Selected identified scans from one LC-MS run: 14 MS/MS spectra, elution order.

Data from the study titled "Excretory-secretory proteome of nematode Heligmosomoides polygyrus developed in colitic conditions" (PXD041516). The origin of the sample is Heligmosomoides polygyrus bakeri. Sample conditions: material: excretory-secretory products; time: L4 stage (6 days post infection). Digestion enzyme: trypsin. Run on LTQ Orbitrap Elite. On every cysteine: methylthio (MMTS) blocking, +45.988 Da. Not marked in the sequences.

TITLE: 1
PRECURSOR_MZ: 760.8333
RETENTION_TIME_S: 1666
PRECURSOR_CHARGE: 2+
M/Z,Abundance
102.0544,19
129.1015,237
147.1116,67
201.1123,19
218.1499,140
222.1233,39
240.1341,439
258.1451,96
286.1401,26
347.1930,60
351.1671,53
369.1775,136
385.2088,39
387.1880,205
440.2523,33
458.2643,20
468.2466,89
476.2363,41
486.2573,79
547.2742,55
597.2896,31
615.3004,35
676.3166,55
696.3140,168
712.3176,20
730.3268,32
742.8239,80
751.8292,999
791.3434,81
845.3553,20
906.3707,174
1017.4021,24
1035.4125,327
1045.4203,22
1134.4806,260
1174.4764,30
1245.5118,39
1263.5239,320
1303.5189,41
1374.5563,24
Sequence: EKEVEDDEAEEAK
Reliability: 99%
Theoretical neutral mass: 1519.6526 Da | Cleavages seen: 12 of 12 | Stretches of unproven order: none
Matched peaks:
102.0544 → a(1)
129.1015 → y(1)-H2O
147.1116 → y(1)
218.1499 → y(2)
240.1341 → b(2)-H2O
258.1451 → b(2)
347.1930 → y(3)
369.1775 → b(3)-H2O
387.1880 → b(3)
458.2643 → a(4)
468.2466 → b(4)-H2O
476.2363 → y(4)
486.2573 → b(4)
547.2742 → y(5)
597.2896 → b(5)-H2O
615.3004 → b(5)
676.3166 → y(6)
696.3140 → y(12)^2
712.3176 → b(6)-H2O
730.3268 → b(6)
751.8292 → parent-H2O^2
791.3434 → y(7)
845.3553 → b(7)
906.3707 → y(8)
1017.4021 → y(9)-H2O
1035.4125 → y(9)
1134.4806 → y(10)
1174.4764 → b(10)
1245.5118 → y(11)-H2O
1263.5239 → y(11)
1303.5189 → b(11)
1374.5563 → b(12)

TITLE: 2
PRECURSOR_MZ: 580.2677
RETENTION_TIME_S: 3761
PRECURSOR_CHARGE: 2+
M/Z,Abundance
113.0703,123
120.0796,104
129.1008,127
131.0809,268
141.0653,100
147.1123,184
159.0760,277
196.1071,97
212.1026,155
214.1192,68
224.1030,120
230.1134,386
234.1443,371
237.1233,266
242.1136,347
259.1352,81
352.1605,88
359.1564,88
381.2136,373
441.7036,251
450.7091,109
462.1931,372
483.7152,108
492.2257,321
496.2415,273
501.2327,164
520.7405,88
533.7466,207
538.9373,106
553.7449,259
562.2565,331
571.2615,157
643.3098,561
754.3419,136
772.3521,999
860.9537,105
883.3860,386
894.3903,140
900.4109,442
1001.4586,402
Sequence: GTTQEFDFSK
Reliability: 99%
Theoretical neutral mass: 1158.5193 Da | Cleavages seen: 8 of 9 | Stretches of unproven order: G1-T2
Matched peaks:
120.0796 → F immonium
129.1008 → y(1)-H2O
131.0809 → a(2)
141.0653 → b(2)-H2O
147.1123 → y(1)
159.0760 → b(2)
212.1026 → internal-TQ-H2O
230.1134 → internal-TQ
234.1443 → y(2)
242.1136 → b(3)-H2O
359.1564 → internal-TQE
381.2136 → y(3)
441.7036 → y(7)-H2O^2
450.7091 → y(7)^2
492.2257 → y(8)-H2O^2
496.2415 → y(4)
501.2327 → y(8)^2
571.2615 → parent-H2O^2
643.3098 → y(5)
754.3419 → y(6)-H2O
772.3521 → y(6)
883.3860 → y(7)-NH3
900.4109 → y(7)
1001.4586 → y(8)

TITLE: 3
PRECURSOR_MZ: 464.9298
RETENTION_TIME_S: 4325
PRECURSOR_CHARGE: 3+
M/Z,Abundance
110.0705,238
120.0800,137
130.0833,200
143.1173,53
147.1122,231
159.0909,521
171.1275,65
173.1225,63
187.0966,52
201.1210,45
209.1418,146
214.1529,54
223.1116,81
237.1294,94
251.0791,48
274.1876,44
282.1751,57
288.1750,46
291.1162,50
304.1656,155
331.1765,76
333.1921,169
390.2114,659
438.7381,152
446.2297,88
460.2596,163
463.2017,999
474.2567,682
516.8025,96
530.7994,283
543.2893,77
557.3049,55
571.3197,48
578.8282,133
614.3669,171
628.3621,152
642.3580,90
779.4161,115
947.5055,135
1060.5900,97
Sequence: HVTRGLDPALWK
Reliability: 99%
Theoretical neutral mass: 1391.7674 Da | Cleavages seen: 7 of 11 | Stretches of unproven order: T3-D7
Matched peaks:
110.0705 → H immonium
147.1122 → y(1)
159.0909 → W immonium
209.1418 → a(2)
333.1921 → y(2)
390.2114 → b(7)^2
438.7381 → b(8)^2
474.2567 → b(9)^2
530.7994 → b(10)^2
578.8282 → y(10)^2
614.3669 → y(5)
628.3621 → y(11)^2
779.4161 → b(7)
947.5055 → b(9)
1060.5900 → b(10)

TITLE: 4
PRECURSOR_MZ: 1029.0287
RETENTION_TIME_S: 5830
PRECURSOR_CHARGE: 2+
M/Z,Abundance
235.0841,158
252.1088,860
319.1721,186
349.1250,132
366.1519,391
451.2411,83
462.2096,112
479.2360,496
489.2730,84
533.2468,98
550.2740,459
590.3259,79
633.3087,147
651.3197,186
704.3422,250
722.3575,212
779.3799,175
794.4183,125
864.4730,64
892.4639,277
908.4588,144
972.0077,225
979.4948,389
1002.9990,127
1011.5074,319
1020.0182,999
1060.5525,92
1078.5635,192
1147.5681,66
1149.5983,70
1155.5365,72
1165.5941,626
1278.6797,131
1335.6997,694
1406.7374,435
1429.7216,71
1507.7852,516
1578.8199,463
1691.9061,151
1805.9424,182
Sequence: NHNLATAGISVANGFTAVSGR
Reliability: 99%
Theoretical neutral mass: 2056.0450 Da | Cleavages seen: 16 of 20 | Stretches of unproven order: G14-F15, A17-V18, S19-R21
Matched peaks:
235.0841 → b(2)-NH3
252.1088 → b(2)
319.1721 → y(3)
349.1250 → b(3)-NH3
366.1519 → b(3)
451.2411 → a(4)
462.2096 → b(4)-NH3
479.2360 → b(4)
489.2730 → y(5)
533.2468 → b(5)-NH3
550.2740 → b(5)
590.3259 → y(6)
633.3087 → b(6)-H2O
651.3197 → b(6)
704.3422 → b(7)-H2O
722.3575 → b(7)
779.3799 → b(8)
794.4183 → y(8)
864.4730 → a(9)
892.4639 → b(9)
908.4588 → y(9)
972.0077 → y(20)^2
979.4948 → b(10)
1020.0182 → parent-H2O^2
1060.5525 → b(11)-H2O
1078.5635 → b(11)
1149.5983 → b(12)
1165.5941 → y(12)
1278.6797 → y(13)
1335.6997 → y(14)
1406.7374 → y(15)
1507.7852 → y(16)
1578.8199 → y(17)
1691.9061 → y(18)
1805.9424 → y(19)

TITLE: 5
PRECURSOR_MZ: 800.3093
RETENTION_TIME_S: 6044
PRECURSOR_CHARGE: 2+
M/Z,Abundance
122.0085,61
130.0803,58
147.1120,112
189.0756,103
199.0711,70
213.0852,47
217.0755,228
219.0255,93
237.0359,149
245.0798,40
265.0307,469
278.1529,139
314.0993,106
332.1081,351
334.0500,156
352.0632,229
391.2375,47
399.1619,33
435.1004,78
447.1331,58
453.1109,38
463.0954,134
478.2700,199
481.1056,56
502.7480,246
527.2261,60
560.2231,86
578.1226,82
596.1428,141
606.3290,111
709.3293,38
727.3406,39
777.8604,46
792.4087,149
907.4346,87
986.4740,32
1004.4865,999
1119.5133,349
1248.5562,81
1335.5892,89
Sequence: CDSEDPDWQSLMK
Reliability: 99%
Theoretical neutral mass: 1598.6051 Da | Cleavages seen: 11 of 12 | Stretches of unproven order: C1-D2
Matched peaks:
122.0085 → a(1)
147.1120 → y(1)
213.0852 → internal-DP
237.0359 → a(2)
265.0307 → b(2)
278.1529 → y(2)
314.0993 → internal-DSE-H2O
332.1081 → internal-DSE
334.0500 → b(3)-H2O
352.0632 → b(3)
391.2375 → y(3)
447.1331 → internal-DSED
453.1109 → a(4)
463.0954 → b(4)-H2O
478.2700 → y(4)
481.1056 → b(4)
502.7480 → y(8)^2
527.2261 → internal-PDWQ
578.1226 → b(5)-H2O
606.3290 → y(5)
727.3406 → internal-PDWQSL
792.4087 → y(6)
907.4346 → y(7)
986.4740 → y(8)-H2O
1004.4865 → y(8)
1119.5133 → y(9)
1248.5562 → y(10)
1335.5892 → y(11)

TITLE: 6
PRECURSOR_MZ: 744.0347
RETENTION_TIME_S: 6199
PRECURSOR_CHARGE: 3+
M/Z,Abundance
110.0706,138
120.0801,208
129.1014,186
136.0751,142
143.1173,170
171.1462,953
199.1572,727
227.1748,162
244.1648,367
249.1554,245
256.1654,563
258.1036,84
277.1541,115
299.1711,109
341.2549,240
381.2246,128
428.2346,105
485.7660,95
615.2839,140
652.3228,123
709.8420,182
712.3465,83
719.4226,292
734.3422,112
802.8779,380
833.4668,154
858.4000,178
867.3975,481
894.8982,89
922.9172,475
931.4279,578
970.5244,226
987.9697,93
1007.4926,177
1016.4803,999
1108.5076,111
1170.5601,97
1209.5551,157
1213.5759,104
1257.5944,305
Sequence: VVGIQEWDCAIHNPAGIHPK
Reliability: 99%
Theoretical neutral mass: 2229.0823 Da | Cleavages seen: 12 of 19 | Stretches of unproven order: C9-I11, P14-I17, P19-K20
Matched peaks:
110.0706 → H immonium
129.1014 → y(1)-H2O
244.1648 → y(2)
256.1654 → b(3)
299.1711 → internal-GIQ
381.2246 → y(3)
485.7660 → y(9)^2
652.3228 → y(12)^2
709.8420 → y(13)^2
719.4226 → y(7)
802.8779 → y(14)^2
833.4668 → y(8)
858.4000 → y(15)-H2O^2
867.3975 → y(15)^2
922.9172 → y(16)-NH3^2
931.4279 → y(16)^2
970.5244 → y(9)
987.9697 → y(17)^2
1016.4803 → y(18)^2

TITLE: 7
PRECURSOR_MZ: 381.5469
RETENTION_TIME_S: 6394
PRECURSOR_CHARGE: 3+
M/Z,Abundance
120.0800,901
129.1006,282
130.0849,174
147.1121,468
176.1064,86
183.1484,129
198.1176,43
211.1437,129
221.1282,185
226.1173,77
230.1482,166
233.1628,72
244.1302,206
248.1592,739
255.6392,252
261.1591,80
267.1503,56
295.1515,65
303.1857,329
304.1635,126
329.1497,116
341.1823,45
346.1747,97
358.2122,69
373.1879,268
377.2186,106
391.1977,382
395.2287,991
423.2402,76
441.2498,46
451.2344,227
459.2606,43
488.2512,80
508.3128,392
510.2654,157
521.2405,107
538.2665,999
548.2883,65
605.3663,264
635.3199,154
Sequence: DKFFPLFTK
Reliability: 99%
Theoretical neutral mass: 1141.6172 Da | Cleavages seen: 7 of 8 | Stretches of unproven order: D1-K2
Matched peaks:
120.0800 → F immonium
129.1006 → y(1)-H2O
130.0849 → y(1)-NH3
147.1121 → y(1)
183.1484 → internal-PL-CO
198.1176 → y(3)^2
211.1437 → internal-PL
226.1173 → b(2)-H2O
230.1482 → y(2)-H2O
233.1628 → internal-LF-CO
244.1302 → b(2)
248.1592 → y(2)
261.1591 → internal-LF
303.1857 → y(5)^2
358.2122 → internal-FPL
373.1879 → b(3)-H2O
377.2186 → y(3)-H2O
391.1977 → b(3)
395.2287 → y(3)
423.2402 → internal-KFF
441.2498 → y(7)-H2O^2
459.2606 → internal-PLFT
508.3128 → y(4)
521.2405 → b(4)-NH3
538.2665 → b(4)
605.3663 → y(5)
635.3199 → b(5)

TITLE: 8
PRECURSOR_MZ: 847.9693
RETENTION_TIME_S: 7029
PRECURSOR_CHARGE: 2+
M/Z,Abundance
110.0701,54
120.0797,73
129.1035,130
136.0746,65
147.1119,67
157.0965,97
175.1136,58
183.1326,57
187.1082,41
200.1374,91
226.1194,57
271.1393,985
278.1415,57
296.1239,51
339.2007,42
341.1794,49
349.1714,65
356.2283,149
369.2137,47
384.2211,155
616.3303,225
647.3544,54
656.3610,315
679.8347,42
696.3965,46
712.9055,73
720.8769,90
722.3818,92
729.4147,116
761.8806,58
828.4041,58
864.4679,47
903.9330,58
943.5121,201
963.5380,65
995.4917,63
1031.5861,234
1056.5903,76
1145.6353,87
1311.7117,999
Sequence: GVNLPGTIVDLPAVSDK
Reliability: 99%
Theoretical neutral mass: 1693.9251 Da | Cleavages seen: 9 of 16 | Stretches of unproven order: G1-V2, P5-T7, V9-D10, P12-V14, S15-D16
Matched peaks:
129.1035 → a(2)
147.1119 → y(1)
157.0965 → b(2)
187.1082 → internal-VS
271.1393 → b(3)
349.1714 → y(3)
356.2283 → a(4)
369.2137 → internal-LPGT
384.2211 → b(4)
616.3303 → y(6)
647.3544 → y(13)-H2O^2
656.3610 → y(13)^2
712.9055 → y(14)^2
729.4147 → y(7)
943.5121 → y(9)
1056.5903 → y(10)
1311.7117 → y(13)

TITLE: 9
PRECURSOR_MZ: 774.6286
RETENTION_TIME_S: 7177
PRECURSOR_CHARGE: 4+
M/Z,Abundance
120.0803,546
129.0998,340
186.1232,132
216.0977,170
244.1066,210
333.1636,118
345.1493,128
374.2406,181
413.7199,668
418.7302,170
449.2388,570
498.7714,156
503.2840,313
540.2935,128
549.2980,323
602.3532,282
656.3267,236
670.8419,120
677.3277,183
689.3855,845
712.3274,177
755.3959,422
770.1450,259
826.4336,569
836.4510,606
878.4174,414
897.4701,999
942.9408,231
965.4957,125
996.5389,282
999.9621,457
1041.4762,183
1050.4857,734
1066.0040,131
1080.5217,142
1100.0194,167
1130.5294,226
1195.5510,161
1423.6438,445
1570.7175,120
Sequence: DSDKPIVAAVTNEGKFPMDDEFSVENLK
Reliability: 99%
Theoretical neutral mass: 3094.4805 Da | Cleavages seen: 18 of 27 | Stretches of unproven order: D1-I6, G14-K15, P17-M18, N26-K28
Matched peaks:
120.0803 → F immonium
186.1232 → internal-GK
216.0977 → internal-TN
374.2406 → y(3)
413.7199 → b(8)^2
418.7302 → y(7)^2
449.2388 → b(9)^2
498.7714 → b(10)^2
503.2840 → y(4)
540.2935 → b(11)-H2O^2
549.2980 → b(11)^2
602.3532 → y(5)
656.3267 → b(6)
670.8419 → b(13)^2
689.3855 → y(6)
712.3274 → y(12)^2
755.3959 → b(7)
826.4336 → b(8)
836.4510 → y(7)
878.4174 → y(15)^2
897.4701 → b(9)
942.9408 → y(16)^2
965.4957 → y(8)
996.5389 → b(10)
999.9621 → y(17)^2
1041.4762 → y(18)-H2O^2
1050.4857 → y(18)^2
1066.0040 → b(20)^2
1080.5217 → y(9)
1100.0194 → y(19)^2
1130.5294 → b(21)^2
1195.5510 → y(10)
1423.6438 → y(12)
1570.7175 → y(13)

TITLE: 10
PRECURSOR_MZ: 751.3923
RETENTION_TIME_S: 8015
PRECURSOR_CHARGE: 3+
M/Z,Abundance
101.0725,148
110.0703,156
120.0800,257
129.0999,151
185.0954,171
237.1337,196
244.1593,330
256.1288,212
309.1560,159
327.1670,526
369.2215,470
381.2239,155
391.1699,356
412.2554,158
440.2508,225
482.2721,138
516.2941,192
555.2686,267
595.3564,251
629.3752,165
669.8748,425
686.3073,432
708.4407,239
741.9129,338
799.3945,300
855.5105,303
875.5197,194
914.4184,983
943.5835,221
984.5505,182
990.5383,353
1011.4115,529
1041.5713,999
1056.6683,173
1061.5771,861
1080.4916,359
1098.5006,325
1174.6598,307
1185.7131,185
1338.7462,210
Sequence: HVNGFMLDPSIGEFILTHPK
Reliability: 99%
Theoretical neutral mass: 2251.1460 Da | Cleavages seen: 13 of 19 | Stretches of unproven order: H1-V2, N3-F5, P9-S10, H18-K20
Matched peaks:
110.0703 → H immonium
120.0800 → F immonium
237.1337 → b(2)
381.2239 → y(3)
391.1699 → b(4)-NH3
482.2721 → y(4)
555.2686 → b(5)
595.3564 → y(5)
669.8748 → y(12)^2
686.3073 → b(6)
708.4407 → y(6)
799.3945 → b(7)
855.5105 → y(7)
914.4184 → b(8)
984.5505 → y(8)
1041.5713 → y(9)
1080.4916 → b(10)-H2O
1098.5006 → b(10)
1338.7462 → y(12)

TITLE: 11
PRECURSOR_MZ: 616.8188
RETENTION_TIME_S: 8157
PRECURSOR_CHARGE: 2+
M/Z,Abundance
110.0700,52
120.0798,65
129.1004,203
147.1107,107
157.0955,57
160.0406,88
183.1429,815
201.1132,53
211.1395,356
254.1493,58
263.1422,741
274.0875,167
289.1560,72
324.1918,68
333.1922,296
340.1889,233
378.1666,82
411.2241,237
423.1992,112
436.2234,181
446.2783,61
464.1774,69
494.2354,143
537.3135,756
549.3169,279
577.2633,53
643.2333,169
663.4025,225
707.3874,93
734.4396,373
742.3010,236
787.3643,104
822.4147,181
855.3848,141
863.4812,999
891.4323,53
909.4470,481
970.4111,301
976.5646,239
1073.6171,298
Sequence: (pyro)-QVLSDNFIWK
Reliability: 99%
Theoretical neutral mass: 1231.6237 Da | Cleavages seen: 6 of 9 | Stretches of unproven order: Q1-L3, N6-F7
Matched peaks:
120.0798 → F immonium
147.1107 → y(1)
324.1918 → b(3)
333.1922 → y(2)
411.2241 → b(4)
446.2783 → y(3)
707.3874 → y(5)
787.3643 → b(7)
822.4147 → y(6)
891.4323 → y(7)-H2O
909.4470 → y(7)

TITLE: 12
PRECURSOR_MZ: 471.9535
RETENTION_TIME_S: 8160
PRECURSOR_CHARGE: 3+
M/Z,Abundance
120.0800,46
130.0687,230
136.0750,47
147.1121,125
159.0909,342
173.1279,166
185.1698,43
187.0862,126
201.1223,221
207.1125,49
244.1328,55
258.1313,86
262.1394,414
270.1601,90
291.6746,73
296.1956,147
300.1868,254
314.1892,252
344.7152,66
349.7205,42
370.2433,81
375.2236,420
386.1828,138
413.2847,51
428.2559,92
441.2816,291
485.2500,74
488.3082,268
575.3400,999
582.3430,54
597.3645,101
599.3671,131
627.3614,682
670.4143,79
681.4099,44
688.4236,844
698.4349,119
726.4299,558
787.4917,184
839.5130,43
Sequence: KIQAWVLSLLDK
Reliability: 99%
Theoretical neutral mass: 1412.8391 Da | Cleavages seen: 9 of 11 | Stretches of unproven order: K1-Q3
Matched peaks:
147.1121 → y(1)
159.0909 → W immonium
173.1279 → internal-LS-CO
201.1223 → internal-LS
262.1394 → y(2)
344.7152 → y(6)^2
370.2433 → b(3)
375.2236 → y(3)
386.1828 → internal-QAW
413.2847 → a(4)
441.2816 → b(4)
485.2500 → internal-QAWV
488.3082 → y(4)
575.3400 → y(5)
599.3671 → a(5)
627.3614 → b(5)
670.4143 → y(6)-H2O
688.4236 → y(6)
698.4349 → a(6)
726.4299 → b(6)
787.4917 → y(7)
839.5130 → b(7)

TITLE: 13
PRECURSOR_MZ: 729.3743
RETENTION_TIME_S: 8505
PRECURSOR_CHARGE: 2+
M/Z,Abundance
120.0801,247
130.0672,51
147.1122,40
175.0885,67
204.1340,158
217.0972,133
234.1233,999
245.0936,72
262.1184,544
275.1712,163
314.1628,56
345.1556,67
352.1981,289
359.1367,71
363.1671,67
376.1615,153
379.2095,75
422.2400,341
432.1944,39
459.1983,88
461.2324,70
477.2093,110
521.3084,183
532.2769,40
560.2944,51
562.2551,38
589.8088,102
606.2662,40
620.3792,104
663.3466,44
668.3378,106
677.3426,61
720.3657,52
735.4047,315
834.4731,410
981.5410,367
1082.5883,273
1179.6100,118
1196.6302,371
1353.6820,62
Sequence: NFNTFVDVVFAGK
Reliability: 99%
Theoretical neutral mass: 1456.7351 Da | Cleavages seen: 11 of 12 | Stretches of unproven order: N1-F2
Matched peaks:
120.0801 → F immonium
147.1122 → y(1)
204.1340 → y(2)
234.1233 → a(2)
245.0936 → b(2)-NH3
262.1184 → b(2)
275.1712 → y(3)
345.1556 → internal-FNT-H2O
359.1367 → b(3)-NH3
363.1671 → internal-FNT
376.1615 → b(3)
422.2400 → y(4)
459.1983 → b(4)-H2O
477.2093 → b(4)
521.3084 → y(5)
589.8088 → y(11)-H2O^2
606.2662 → b(5)-H2O
620.3792 → y(6)
663.3466 → y(12)-H2O^2
720.3657 → parent-H2O^2
735.4047 → y(7)
834.4731 → y(8)
981.5410 → y(9)
1082.5883 → y(10)
1179.6100 → y(11)-NH3
1196.6302 → y(11)

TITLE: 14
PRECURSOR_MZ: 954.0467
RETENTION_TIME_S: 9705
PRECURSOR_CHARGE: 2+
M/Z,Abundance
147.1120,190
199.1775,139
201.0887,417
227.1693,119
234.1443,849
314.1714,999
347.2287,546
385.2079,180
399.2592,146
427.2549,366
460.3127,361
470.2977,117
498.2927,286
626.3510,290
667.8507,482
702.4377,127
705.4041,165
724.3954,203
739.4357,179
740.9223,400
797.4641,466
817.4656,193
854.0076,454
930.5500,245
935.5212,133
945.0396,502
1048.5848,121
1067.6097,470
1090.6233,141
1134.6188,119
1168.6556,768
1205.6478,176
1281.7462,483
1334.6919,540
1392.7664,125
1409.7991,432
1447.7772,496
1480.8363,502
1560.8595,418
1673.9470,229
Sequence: AELLAQLTHLDEILLSK
Reliability: 99%
Theoretical neutral mass: 1906.0775 Da | Cleavages seen: 15 of 16 | Stretches of unproven order: A1-E2
Matched peaks:
147.1120 → y(1)
201.0887 → b(2)
234.1443 → y(2)
314.1714 → b(3)
347.2287 → y(3)
399.2592 → a(4)
427.2549 → b(4)
460.3127 → y(4)
470.2977 → a(5)
498.2927 → b(5)
626.3510 → b(6)
667.8507 → b(12)^2
702.4377 → y(6)
705.4041 → y(12)^2
724.3954 → b(13)^2
739.4357 → b(7)
740.9223 → y(13)^2
797.4641 → y(14)^2
817.4656 → y(7)
854.0076 → y(15)^2
930.5500 → y(8)
945.0396 → parent-H2O^2
1067.6097 → y(9)
1090.6233 → b(10)
1168.6556 → y(10)
1205.6478 → b(11)
1281.7462 → y(11)
1334.6919 → b(12)
1392.7664 → y(12)-NH3
1409.7991 → y(12)
1447.7772 → b(13)
1480.8363 → y(13)
1560.8595 → b(14)
1673.9470 → b(15)